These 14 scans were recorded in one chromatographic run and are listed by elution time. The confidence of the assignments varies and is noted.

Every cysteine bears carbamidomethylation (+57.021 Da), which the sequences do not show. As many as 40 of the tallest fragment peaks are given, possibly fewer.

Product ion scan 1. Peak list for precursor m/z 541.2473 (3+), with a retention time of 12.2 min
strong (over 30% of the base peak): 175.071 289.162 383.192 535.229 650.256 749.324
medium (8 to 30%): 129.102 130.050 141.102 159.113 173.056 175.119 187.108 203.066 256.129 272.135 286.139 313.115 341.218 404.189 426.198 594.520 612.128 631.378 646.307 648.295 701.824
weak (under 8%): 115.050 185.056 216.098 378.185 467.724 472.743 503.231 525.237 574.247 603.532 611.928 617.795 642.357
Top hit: DSQK(+114.04)DGKVDMDNR, 0.85 or DSQKDGK(+114.04)VDMDNR, 0.15
Cleavages seen: 10 of 12
Residues whose order the peaks leave open: D1-S2, G6-K7
Peak identities for the first candidate: 173.056 (internal-DG); 175.071 (a2); 175.119 (y1); 185.056 (b2-H2O); 203.066 (b2); 216.098 (internal-SQ); 272.135 (y2-NH3); 289.162 (y2); 313.115 (b3-H2O); 404.189 (y3); 467.724 (y8++); 525.237 (y9++); 535.229 (y4); 646.307 (y10++); 650.256 (y5); 701.824 (y11-NH3++); 749.324 (y6)

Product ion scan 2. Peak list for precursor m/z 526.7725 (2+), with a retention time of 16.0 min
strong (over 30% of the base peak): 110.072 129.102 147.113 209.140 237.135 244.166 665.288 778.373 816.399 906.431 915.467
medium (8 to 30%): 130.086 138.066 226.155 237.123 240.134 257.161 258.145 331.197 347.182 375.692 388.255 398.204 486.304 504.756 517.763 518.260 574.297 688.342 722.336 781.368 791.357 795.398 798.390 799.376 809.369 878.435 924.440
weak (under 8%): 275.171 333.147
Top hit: HVQNWGSPK, 0.90
Cleavages seen: 7 of 8
Residues whose order the peaks leave open: W5-G6
Peak identities: 110.072 (imm(H)); 129.102 (y1-H2O); 130.086 (y1-NH3); 147.113 (y1); 209.140 (a2); 226.155 (y2-H2O); 237.135 (b2); 244.166 (y2); 331.197 (y3); 347.182 (b3-H2O); 517.763 (parent-H2O++); 518.260 (parent-H2O++ M+1); 574.297 (y5); 688.342 (y6); 722.336 (b6); 781.368 (a7); 791.357 (b7-H2O); 798.390 (y7-H2O); 799.376 (y7-NH3); 809.369 (b7); 816.399 (y7); 915.467 (y8)

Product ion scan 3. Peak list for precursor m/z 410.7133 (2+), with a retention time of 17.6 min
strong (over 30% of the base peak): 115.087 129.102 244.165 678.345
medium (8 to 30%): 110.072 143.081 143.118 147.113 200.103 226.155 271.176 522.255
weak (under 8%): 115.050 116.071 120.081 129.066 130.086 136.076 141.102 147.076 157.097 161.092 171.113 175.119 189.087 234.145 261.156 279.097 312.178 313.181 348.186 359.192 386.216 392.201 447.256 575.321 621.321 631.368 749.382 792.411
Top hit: AAGVYDPK, 0.99
Cleavages seen: 7 of 7
Residues whose order the peaks leave open: none
Peak identities: 115.087 (a2); 129.066 (internal-AG); 129.102 (y1-H2O); 130.086 (y1-NH3); 136.076 (imm(Y)); 143.081 (b2); 147.113 (y1); 157.097 (internal-GV); 200.103 (b3); 226.155 (y2-H2O); 244.165 (y2); 279.097 (internal-YD); 359.192 (y3); 522.255 (y4); 621.321 (y5); 678.345 (y6); 749.382 (y7)

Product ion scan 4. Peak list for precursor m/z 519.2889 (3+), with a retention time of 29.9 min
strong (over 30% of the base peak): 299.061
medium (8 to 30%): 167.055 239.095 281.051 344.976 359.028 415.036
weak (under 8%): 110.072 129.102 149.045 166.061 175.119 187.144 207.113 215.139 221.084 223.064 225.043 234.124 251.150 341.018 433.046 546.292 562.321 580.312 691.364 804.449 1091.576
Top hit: TIIHPLATESAM(+15.99)KK, 0.60 or none of these, 0.40
Peak identities: 110.072 (imm(H)); 129.102 (y1-H2O); 187.144 (a2); 215.139 (b2); 546.292 (y10++); 580.312 (y5); 1091.576 (y10)

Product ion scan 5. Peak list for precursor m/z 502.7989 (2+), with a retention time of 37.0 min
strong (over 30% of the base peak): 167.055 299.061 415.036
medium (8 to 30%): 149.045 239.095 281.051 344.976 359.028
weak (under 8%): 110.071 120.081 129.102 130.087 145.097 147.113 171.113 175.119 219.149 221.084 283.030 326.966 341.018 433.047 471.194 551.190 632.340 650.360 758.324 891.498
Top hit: LGALNK(+114.04)FK, 0.90
Cleavages seen: 4 of 7
Residues whose order the peaks leave open: A3-L4, N5-F7
Peak identities: 120.081 (imm(F)); 129.102 (y1-H2O); 130.087 (y1-NH3); 147.113 (y1); 171.113 (b2); 650.360 (y4); 891.498 (y7)

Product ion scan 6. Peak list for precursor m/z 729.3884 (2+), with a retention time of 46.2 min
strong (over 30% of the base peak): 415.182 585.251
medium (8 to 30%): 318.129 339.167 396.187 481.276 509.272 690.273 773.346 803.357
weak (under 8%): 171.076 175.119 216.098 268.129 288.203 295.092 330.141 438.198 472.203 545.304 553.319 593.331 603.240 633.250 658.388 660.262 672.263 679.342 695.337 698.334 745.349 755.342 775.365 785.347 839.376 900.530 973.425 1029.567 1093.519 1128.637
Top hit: TNNVEK(+114.04)LQELR, 0.90
Cleavages seen: 8 of 10
Residues whose order the peaks leave open: T1-N2, Q8-E9
Peak identities: 175.119 (y1); 216.098 (b2); 288.203 (y2); 330.141 (b3); 545.304 (y4); 658.388 (y5); 900.530 (y6); 1029.567 (y7); 1128.637 (y8)

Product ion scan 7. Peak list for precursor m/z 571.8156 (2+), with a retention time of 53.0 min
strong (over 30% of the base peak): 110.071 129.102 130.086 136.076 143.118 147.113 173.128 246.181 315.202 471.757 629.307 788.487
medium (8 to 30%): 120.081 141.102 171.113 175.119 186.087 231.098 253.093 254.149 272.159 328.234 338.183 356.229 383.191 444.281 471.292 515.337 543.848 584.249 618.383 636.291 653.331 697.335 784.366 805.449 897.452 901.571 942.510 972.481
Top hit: SLHDSIMIVK, 0.99
Cleavages seen: 6 of 9
Residues whose order the peaks leave open: S1-L2, D4-I6
Peak identities: 110.071 (imm(H)); 129.102 (y1-H2O); 130.086 (y1-NH3); 147.113 (y1); 173.128 (a2); 246.181 (y2); 338.183 (b3); 471.757 (y8++); 653.331 (b6); 784.366 (b7); 805.449 (y7); 897.452 (b8); 942.510 (y8)

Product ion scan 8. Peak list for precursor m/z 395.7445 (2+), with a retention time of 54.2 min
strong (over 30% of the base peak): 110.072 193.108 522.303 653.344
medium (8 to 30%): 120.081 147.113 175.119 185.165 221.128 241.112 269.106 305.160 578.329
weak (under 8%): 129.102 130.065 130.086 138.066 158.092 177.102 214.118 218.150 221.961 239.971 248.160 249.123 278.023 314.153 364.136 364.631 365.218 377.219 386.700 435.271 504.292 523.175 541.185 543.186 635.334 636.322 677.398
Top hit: LVNVFAK, 0.90
Cleavages seen: 5 of 6
Residues whose order the peaks leave open: N3-V4
Peak identities: 120.081 (imm(F)); 129.102 (y1-H2O); 130.086 (y1-NH3); 147.113 (y1); 185.165 (a2); 218.150 (y2); 365.218 (y3); 578.329 (y5); 677.398 (y6)

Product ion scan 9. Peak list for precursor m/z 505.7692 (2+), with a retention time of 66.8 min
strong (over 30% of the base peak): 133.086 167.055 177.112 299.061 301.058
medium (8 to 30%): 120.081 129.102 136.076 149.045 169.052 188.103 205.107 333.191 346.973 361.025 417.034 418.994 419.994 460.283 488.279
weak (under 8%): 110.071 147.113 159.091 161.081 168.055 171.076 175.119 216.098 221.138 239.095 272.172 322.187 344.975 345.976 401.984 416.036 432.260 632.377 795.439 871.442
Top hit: NTYSIVWK, 0.90
Cleavages seen: 5 of 7
Residues whose order the peaks leave open: N1-T2, S4-I5
Peak identities: 129.102 (y1-H2O); 136.076 (imm(Y)); 147.113 (y1); 159.091 (imm(W)); 188.103 (a2); 216.098 (b2); 333.191 (y2); 432.260 (y3); 632.377 (y5); 795.439 (y6)

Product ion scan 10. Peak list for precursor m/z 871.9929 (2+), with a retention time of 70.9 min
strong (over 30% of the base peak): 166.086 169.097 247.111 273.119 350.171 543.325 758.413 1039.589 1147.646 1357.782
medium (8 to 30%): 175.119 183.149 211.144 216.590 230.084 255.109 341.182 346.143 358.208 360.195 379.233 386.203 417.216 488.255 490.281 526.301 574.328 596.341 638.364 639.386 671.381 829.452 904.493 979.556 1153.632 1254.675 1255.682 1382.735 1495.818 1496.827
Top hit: GTNLPLPAPTAAPVAQPK, 0.90
Cleavages seen: 5 of 17
Residues whose order the peaks leave open: G1-N3, P5-L6, P7-A8, P9-A12, P13-K18
Peak identities: 255.109 (b3-H2O); 273.119 (b3); 341.182 (internal-APTA); 358.208 (a4); 379.233 (internal-PLPA); 386.203 (b4); 490.281 (y10++); 574.328 (y12++); 596.341 (b6); 639.386 (y6); 979.556 (y10); 1147.646 (y12); 1357.782 (y14)
Probable second peptide in the scan: VM(+15.99)LGATNPLASQPGTIR, 2+, precursor 871.47. Ions: 175.119 (y1); 247.111 (b2); 360.195 (b3); 417.216 (b4); 488.255 (b5); 543.325 (y5); 671.381 (y6); 758.413 (y7); 829.452 (y8); 1039.589 (y10); 1153.632 (y11); 1254.675 (y12); 1382.735 (y14); 1495.818 (y15)

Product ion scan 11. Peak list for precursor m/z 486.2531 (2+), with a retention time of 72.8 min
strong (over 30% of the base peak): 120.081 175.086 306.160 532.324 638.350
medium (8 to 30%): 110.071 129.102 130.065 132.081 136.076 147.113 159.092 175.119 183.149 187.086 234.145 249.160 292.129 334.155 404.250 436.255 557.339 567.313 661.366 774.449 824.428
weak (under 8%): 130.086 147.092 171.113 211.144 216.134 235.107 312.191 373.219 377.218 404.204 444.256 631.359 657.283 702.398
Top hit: FWAYGLSK, 0.99
Cleavages seen: 6 of 7
Residues whose order the peaks leave open: G5-L6
Peak identities: 120.081 (imm(F)); 129.102 (y1-H2O); 130.086 (y1-NH3); 136.076 (imm(Y)); 147.113 (y1); 159.092 (imm(W)); 171.113 (internal-GL); 216.134 (y2-H2O); 234.145 (y2); 235.107 (internal-AY); 292.129 (internal-AYG); 306.160 (a2); 334.155 (b2); 404.204 (y7-NH3++); 404.250 (y4); 567.313 (y5); 638.350 (y6); 824.428 (y7)

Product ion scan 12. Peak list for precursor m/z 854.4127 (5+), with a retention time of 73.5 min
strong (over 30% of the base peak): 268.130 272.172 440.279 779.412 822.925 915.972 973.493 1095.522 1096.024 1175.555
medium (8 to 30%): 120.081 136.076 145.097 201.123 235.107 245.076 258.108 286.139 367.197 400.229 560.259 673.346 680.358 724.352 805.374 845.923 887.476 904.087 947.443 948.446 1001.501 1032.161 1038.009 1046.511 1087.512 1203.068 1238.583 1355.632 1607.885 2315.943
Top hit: ATFEDKPSAVEPSTVYAADVDEDSVSPTPLKDTEKGTEK(+114.04), 0.70 or ATFEDKPSAVEPSTVYAADVDEDSVSPTPLK(+114.04)DTEKGTEK, 0.10 or ATFEDKPSAVEPSTVYAADVDEDSVSPTPLKDTEK(+114.04)GTEK, 0.05
Peak identities for the first candidate: 120.081 (imm(F)); 136.076 (imm(Y)); 145.097 (a2); 201.123 (internal-TV); 235.107 (internal-YA); 245.076 (internal-ED); 258.108 (internal-AAD); 268.130 (internal-PST-H2O); 286.139 (internal-PST); 680.358 (y11++); 779.412 (y13++); 822.925 (y14++); 915.972 (y16++); 947.443 (b9); 948.446 (b9 M+1); 973.493 (y17++); 1038.009 (y18++); 1046.511 (b10); 1095.522 (y19++); 1096.024 (y19++ M+1); 1175.555 (b11)

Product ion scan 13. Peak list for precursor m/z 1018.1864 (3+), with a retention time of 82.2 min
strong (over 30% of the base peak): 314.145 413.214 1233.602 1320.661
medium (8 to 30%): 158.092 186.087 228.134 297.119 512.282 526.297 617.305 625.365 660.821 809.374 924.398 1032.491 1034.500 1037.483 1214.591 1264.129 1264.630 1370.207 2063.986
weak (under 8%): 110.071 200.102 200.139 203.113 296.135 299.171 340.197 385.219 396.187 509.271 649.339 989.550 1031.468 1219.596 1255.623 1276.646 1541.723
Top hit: KAHLMEIQVNGGNVADK(+114.04)VAFAQGHFEK, 0.30 or K(+114.04)AHLMEIQVNGGNVADKVAFAQGHFEK, 0.25 or none of these, 0.45
Peak identities for the first candidate: 110.071 (imm(H)); 200.139 (b2); 203.113 (y3-H2O++); 617.305 (y5); 1034.500 (y9)

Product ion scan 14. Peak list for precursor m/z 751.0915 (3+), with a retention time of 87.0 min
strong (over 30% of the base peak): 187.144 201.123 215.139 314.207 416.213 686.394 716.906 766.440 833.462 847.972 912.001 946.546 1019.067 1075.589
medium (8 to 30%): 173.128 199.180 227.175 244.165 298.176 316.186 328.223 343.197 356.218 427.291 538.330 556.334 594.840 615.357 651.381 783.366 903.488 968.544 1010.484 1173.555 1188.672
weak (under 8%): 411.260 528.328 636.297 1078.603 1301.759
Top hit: TITLQYVPTRPGLVFLGGYR, 0.90
Cleavages seen: 7 of 19
Residues whose order the peaks leave open: T1-I2, P8-R10, P11-R20
Peak identities: 187.144 (a2); 215.139 (b2); 298.176 (b3-H2O); 316.186 (b3); 328.223 (internal-ITL); 343.197 (internal-TLQ); 411.260 (b4-H2O); 716.906 (y13++); 766.440 (y14++); 847.972 (y15++); 903.488 (y16-NH3++); 912.001 (y16++); 968.544 (y17++); 1019.067 (y18++); 1078.603 (y10)
Probable second peptide in the scan: SILLELFASQRPK, 2+, precursor 751.44. Ions: 201.123 (b2); 244.165 (y2); 314.207 (b3); 427.291 (b4); 528.328 (y4); 556.334 (b5); 615.357 (y5); 686.394 (y6); 833.462 (y7); 946.546 (y8); 1075.589 (y9); 1188.672 (y10); 1301.759 (y11)

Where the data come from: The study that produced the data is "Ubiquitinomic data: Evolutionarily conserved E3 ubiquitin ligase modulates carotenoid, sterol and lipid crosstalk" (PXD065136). This one is from Phaffia rhodozyma. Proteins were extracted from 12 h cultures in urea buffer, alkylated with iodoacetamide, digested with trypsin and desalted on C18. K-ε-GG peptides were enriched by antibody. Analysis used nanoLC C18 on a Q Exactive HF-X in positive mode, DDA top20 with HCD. Sample details: strain: CBS 6938; genotype: wild type; material: cells; time: 12 h culture; extract: K-ε-GG ubiquitin remnant peptide enrichment. Digestion: trypsin. Which instrument and fragmentation? Q Exactive HF-X and HCD.